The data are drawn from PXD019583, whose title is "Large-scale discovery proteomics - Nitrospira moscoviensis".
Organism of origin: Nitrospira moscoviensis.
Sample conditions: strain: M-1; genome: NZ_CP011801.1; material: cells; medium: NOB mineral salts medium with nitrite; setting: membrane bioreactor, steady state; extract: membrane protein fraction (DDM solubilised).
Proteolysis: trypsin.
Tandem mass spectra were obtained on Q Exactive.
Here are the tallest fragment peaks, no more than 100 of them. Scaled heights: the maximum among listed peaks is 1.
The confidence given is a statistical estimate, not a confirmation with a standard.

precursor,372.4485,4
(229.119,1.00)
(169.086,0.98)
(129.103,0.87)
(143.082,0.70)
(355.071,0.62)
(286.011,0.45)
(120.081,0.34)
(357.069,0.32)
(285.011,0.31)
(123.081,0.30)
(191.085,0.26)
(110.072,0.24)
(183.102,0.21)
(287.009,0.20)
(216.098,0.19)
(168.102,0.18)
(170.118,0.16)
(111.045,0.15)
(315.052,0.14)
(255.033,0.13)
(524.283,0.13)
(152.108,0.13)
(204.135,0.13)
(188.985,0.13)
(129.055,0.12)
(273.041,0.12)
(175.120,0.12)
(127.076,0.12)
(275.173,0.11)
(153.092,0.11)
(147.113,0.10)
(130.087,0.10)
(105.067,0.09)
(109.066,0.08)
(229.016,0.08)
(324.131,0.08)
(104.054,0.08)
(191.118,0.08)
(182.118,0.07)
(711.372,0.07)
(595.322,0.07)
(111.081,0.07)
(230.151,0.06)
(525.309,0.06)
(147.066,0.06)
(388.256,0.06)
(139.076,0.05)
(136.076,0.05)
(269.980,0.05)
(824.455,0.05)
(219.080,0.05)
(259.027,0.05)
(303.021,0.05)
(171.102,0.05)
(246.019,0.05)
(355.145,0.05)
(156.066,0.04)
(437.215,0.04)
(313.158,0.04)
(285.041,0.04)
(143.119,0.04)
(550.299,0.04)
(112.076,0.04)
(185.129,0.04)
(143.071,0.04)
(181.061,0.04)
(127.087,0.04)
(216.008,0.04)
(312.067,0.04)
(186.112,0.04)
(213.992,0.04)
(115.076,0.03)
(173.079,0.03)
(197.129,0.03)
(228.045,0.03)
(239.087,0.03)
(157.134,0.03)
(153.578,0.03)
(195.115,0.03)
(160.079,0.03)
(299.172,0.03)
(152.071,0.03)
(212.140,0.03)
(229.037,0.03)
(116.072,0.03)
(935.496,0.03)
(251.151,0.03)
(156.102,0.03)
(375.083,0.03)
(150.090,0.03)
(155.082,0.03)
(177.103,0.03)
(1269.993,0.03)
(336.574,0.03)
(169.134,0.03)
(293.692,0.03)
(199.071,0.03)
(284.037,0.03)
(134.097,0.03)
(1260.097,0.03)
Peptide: SMTKSQIADHLAGK 0.90
Modifications: none; Elemental formula: C62H107N19O21S; Theoretical neutral mass: 1485.7610 Da; Explained intensity: 20%; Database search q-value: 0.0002; Protein: Viral histone-like protein (hupB, A0A0K2GIF8); Location: 4-17; Order not shown by the fragments: S1-M2, T3-Q6, A8-D9
Assignments: imm. M (104.05) | imm. H (110.07) | y1-H2O (129.10) | y1-NH3 (130.09) | y1 (147.11) | a2 (191.09) | y2 (204.14) | b4-NH3²⁺ (216.10) | b2 (219.08) | y3 (275.17) | y4 (388.26) | y5 (525.31) | y7 (711.37) | y8 (824.46) | y9-NH3 (935.50)